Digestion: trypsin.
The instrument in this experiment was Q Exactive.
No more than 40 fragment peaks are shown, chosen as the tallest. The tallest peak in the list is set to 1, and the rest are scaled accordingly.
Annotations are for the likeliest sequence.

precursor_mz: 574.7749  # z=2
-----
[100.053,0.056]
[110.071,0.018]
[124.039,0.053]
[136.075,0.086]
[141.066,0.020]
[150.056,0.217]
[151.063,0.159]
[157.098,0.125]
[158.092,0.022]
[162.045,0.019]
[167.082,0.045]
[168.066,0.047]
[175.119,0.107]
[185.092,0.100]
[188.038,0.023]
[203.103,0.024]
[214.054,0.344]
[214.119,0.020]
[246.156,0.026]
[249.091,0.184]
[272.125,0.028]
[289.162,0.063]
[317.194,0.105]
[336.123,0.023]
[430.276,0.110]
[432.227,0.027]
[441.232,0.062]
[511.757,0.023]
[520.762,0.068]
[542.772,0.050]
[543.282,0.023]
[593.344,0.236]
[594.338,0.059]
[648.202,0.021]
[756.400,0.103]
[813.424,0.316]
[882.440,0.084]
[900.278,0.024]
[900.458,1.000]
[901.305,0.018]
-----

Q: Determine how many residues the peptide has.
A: The peptide is 10 residues long.

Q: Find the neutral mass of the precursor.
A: Neutral mass = 2 × (m/z − 1.00728) = 1147.535 Da.

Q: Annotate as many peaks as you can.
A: 175.119 (y1); 246.156 (y2); 317.194 (y3); 430.276 (y4); 593.344 (y5); 756.400 (y6); 813.424 (y7); 900.458 (y8); 249.091 (b2); 336.123 (b3); 158.092 (y1-NH3); 882.440 (y8-H2O); 185.092 (b2-CH4SO); 272.125 (b3-CH4SO); 542.772 (parent-CH4SO²⁺); 136.075 (immonium Y)

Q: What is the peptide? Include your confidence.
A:
* TM(+15.99)SGYYLAAR 99%